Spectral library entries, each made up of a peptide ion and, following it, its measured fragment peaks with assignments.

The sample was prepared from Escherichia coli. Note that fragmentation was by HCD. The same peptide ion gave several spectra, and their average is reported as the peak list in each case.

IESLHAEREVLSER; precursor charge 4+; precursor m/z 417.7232
116.071 : 81; 120.081 : 688; 129.103 : 366; 130.066 : 185;
130.087 : 104; 131.118 : 149; 136.076 : 137; 147.113 : 134;
156.077 : 54; 158.093 : 59 <y1-NH3>; 159.092 : 350; 169.134 : 62;
171.077 : 77; 171.113 : 69; 173.129 : 213; 175.120 : 432 <y1>;
189.088 : 67; 197.129 : 62; 199.072 : 83; 215.140 : 155 <a2>;
217.099 : 79; 225.124 : 73 <b2-H2O>; 234.124 : 53; 235.120 : 256;
242.150 : 92; 245.092 : 74; 248.161 : 140; 251.121 : 59;
251.151 : 81; 253.130 : 82; 262.119 : 71; 288.204 : 106;
316.178 : 212; 387.272 : 146; 391.197 : 149 <y3>; 399.215 : 95;
403.158 : 67; 409.216 : 757 <y10+++>; 421.221 : 94; 435.236 : 361;
444.750 : 97 <y7++>; 446.909 : 77 <y11+++>; 449.215 : 65; 458.310 : 187;
467.724 : 60; 475.920 : 152 <y12+++>; 477.245 : 139; 504.279 : 158 <y4>;
506.930 : 85; 509.272 : 169 <y8++>; 512.932 : 727; 518.935 : 131 <y13+++>;
532.311 : 528; 544.790 : 999 <y9++>; 573.339 : 356; 592.311 : 176;
603.346 : 64 <y5>; 604.807 : 68 <y10-NH3++>; 613.320 : 801 <y10++>; 669.862 : 185 <y11++>;
670.360 : 186 <y11++ isotope>; 687.380 : 301; 713.378 : 95 <y12++>; 732.391 : 64 <y6>
Probability correct: 99%

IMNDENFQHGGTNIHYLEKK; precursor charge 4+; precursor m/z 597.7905
169.135 : 999; 175.120 : 46; 183.114 : 100; 197.130 : 106;
200.141 : 658; 201.070 : 42; 202.084 : 68; 217.139 : 660 <a2>;
228.136 : 113; 230.079 : 122; 240.136 : 66; 245.134 : 121 <b2>;
246.092 : 55; 275.210 : 179 <y2>; 396.707 : 41; 404.253 : 40 <y3>;
409.235 : 60 <y6++>; 442.263 : 222; 517.339 : 73 <y4>; 541.297 : 266;
541.547 : 187; 559.625 : 54; 601.346 : 93; 630.345 : 90 <y11++>;
632.987 : 40; 650.349 : 42; 656.019 : 316; 671.348 : 43;
677.335 : 55 <y17+++>; 680.404 : 150 <y5>; 685.885 : 43; 689.042 : 158;
690.357 : 48 <y12-NH3++>; 698.875 : 184 <y12++>; 703.999 : 58; 709.676 : 97;
715.354 : 100 <y18+++>; 721.394 : 370; 742.909 : 103; 754.395 : 91 <y13-NH3++>;
759.363 : 47; 770.403 : 63; 786.462 : 45; 811.440 : 157;
817.462 : 132 <y6>; 836.441 : 75 <y14++>; 860.972 : 41; 883.518 : 351;
884.941 : 45 <y15-NH3++>; 893.459 : 102 <y15++>; 935.420 : 44; 948.976 : 46 <y16-H2O++>;
949.475 : 58 <y16-NH3++>; 957.984 : 81 <y16++>; 983.527 : 216; 1015.497 : 109 <y17++>;
1020.506 : 85; 1020.987 : 45; 1033.057 : 50; 1072.519 : 77 <y18++>;
1151.558 : 45; 1259.683 : 87 <y11>; 1327.574 : 41; 1396.743 : 43 <y12>
Probability correct: 99%